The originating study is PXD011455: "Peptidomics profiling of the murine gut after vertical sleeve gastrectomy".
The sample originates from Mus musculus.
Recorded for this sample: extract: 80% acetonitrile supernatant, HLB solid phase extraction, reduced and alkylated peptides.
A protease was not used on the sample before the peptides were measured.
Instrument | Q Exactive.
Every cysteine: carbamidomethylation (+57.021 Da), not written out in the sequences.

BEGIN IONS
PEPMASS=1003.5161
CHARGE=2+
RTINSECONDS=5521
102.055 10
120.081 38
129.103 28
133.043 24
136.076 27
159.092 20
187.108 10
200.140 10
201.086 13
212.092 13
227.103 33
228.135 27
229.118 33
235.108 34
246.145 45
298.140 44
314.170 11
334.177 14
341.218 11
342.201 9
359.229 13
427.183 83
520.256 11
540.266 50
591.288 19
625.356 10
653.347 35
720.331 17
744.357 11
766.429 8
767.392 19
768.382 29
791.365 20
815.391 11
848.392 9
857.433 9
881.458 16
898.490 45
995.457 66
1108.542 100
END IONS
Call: YAVWAEAGFLPEAELLNL, probability 99%
Mass error: -1.0 ppm | Cleavages seen: 11 of 17 | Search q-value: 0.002 | Protein: Transketolase (Tkt, P40142) | Protein positions: 83-100 | Taxon: Mus musculus | Residues the ladder does not order: Y1-A2, P11-L15, N17-L18
Fragment annotation: 246.15 (y2); 359.23 (y3); 898.49 (y8); 235.11 (b2); 334.18 (b3); 520.26 (b4); 591.29 (b5); 720.33 (b6); 791.37 (b7); 848.39 (b8); 995.46 (b9); 1108.54 (b10); 228.14 (y2-H2O); 229.12 (y2-NH3); 341.22 (y3-H2O); 342.20 (y3-NH3); 881.46 (y8-NH3); 201.09 (internal-AE); 227.10 (internal-PE); 298.14 (internal-PEA); 314.17 (internal-AEL); 427.18 (internal-PEAE); 540.27 (internal-PEAEL); 653.35 (internal-PEAELL); 102.06 (immonium E); 120.08 (immonium F); 136.08 (immonium Y); 159.09 (immonium W)